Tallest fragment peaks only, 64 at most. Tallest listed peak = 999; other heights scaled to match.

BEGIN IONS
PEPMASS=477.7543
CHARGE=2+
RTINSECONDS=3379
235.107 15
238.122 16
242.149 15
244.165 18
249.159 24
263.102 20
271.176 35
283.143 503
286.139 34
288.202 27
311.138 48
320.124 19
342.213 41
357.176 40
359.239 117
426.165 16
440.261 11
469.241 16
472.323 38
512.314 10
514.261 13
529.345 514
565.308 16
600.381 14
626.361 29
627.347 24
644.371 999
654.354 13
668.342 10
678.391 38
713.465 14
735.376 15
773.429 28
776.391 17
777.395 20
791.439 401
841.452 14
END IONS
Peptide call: YFDGIAIR 0.99
Mods: none
Elemental formula: C45H67N11O12
Theoretical neutral mass: 953.4971 Da
Error: -3.2 ppm
Explained intensity: 92%
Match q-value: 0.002
Precursor neutral mass: 953.494 Da
Fragment matches:
* 644.371 = y6+
* 529.345 = y5+
* 283.143 = a2+
* 791.439 = y7+
* 359.239 = y3+
* 311.138 = b2+
* 342.213 = y3-NH3+
* 357.176 = int DGIA
* 472.323 = y4+
* 271.176 = y2-NH3+
* 286.139 = int DGI
* 626.361 = y6-H2O+
* 773.429 = y7-H2O+
* 288.202 = y2+
* 627.347 = y6-NH3+
* 263.102 = int FD
* 320.124 = int FDG
* 469.241 = precursor-NH3++
* 426.165 = b3+
* 235.107 = int FD-CO
* 242.149 = int GIA
* 512.314 = y5-NH3+

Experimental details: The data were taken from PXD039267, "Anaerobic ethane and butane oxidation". Experimental condition: organism: enrichment culture dominated by Candidatus Alkanivorans nitratireducens; material: enrichment culture cells; treatment: butane and nitrate; time: Phase 2 (nitrite reduction after nitrate depletion); setting: anaerobic bioreactor. The proteins had been digested by trypsin. Precursors were fragmented using HCD; instrument: Q Exactive.